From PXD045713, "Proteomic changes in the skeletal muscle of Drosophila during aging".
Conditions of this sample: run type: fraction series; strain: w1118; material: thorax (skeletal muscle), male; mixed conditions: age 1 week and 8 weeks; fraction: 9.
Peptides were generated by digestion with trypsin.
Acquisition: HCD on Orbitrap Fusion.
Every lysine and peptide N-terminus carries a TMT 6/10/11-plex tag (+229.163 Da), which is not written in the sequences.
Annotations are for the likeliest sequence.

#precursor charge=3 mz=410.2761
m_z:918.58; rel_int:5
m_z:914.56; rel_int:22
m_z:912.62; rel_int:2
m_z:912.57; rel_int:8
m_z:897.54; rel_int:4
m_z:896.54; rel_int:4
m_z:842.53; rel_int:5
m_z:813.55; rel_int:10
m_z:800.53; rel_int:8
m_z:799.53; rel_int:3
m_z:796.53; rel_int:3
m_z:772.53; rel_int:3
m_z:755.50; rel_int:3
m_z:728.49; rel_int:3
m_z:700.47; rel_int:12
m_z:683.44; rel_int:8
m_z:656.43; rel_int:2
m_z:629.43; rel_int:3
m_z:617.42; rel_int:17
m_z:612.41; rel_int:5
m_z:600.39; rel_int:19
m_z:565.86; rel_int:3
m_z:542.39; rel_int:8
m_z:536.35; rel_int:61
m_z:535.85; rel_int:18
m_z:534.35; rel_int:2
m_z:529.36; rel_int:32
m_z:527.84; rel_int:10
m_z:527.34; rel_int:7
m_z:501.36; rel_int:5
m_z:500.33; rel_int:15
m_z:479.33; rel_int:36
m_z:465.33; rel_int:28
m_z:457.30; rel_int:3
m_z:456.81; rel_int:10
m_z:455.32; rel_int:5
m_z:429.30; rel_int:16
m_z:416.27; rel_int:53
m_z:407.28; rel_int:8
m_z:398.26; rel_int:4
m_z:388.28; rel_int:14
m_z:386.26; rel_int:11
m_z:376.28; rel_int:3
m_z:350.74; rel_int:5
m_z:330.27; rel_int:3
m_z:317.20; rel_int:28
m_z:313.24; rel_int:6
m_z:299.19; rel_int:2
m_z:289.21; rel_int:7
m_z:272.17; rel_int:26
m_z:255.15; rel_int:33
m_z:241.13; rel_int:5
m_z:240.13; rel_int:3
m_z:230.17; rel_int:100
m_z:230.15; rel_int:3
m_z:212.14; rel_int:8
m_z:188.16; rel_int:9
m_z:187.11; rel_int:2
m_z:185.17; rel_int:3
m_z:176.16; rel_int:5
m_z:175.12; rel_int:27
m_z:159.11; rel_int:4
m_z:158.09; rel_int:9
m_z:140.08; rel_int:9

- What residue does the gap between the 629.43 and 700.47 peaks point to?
  The match is alanine (A): gap 71.04, residue mass 71.04.

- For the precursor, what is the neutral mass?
  The calculation (m/z − 1.00728) × 3 returns 1227.806 Da.

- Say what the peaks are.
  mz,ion
175.12,y(1) +R
272.17,y(2) +P
629.43,y(3) +K
700.47,y(4) +A
350.74,y(4)^2+
813.55,y(5) +I
407.28,y(5)^2+
912.62,y(6) +V
456.81,y(6)^2+
317.20,b(1) +S
416.27,b(2) +V
529.36,b(3) +I
600.39,b(4) +A
479.33,b(5)^2+ +K
158.09,y(1)-17
255.15,y(2)-17
612.41,y(3)-17
683.44,y(4)-17
796.53,y(5)-17
398.26,b(2)-18
289.21,a(1)
388.28,a(2)
501.36,a(3)
429.30,int(AK)
455.32,int(KP)
542.39,int(IAK)
230.17,whole tag

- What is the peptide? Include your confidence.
  #1 SVIAKPR [0.99]

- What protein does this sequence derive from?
  Bent, isoform F (bt, D1YSG0), residues 3785 to 3791.

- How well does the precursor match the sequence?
  The theoretical value, m/z 410.2762, yields a relative error of -0.3 ppm.